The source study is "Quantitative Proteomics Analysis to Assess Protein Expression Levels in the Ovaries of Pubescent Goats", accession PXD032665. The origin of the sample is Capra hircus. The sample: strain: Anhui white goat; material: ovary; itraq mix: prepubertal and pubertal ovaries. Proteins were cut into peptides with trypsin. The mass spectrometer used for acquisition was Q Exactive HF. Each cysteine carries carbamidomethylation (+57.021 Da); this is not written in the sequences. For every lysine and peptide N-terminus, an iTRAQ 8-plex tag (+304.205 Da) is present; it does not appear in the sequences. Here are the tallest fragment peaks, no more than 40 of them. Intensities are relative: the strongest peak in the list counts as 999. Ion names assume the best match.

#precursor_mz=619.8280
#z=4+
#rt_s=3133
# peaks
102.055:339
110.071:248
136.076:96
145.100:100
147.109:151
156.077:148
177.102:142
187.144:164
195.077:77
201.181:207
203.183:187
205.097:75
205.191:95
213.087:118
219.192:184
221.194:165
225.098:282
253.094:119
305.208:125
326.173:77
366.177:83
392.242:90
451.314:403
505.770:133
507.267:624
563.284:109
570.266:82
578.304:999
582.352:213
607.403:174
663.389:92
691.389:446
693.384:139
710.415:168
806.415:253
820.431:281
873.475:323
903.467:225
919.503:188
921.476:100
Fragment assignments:
imm E	102.055
imm H	110.071
imm Y	136.076
int(GF-CO)	177.102
int(GF)	205.097
int(N(deam)H-CO)	225.098
int(N(deam)H)	253.094
intact tag	305.208
int(LN(deam)H)	366.177
b1+	392.242
y1+	451.314
y5++	505.770
b2+	507.267
y6++	563.284
b3+	578.304
y2+	582.352
a4+	663.389
b4+	691.389
y3-NH3+	693.384
y3+	710.415
b5+	820.431
y4+	873.475
b6-H2O+	903.467
b6+	921.476
Peptide: SDALETLGFLN(deam)HYQMK
Confidence: 98%
Alternatives: none found
Mods: deamidation on N11
Intensity explained: 71%
Cleavages seen: 12 of 15
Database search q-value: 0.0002
Precursor neutral mass: 2475.283 Da
Order not shown by the fragments: L7-L10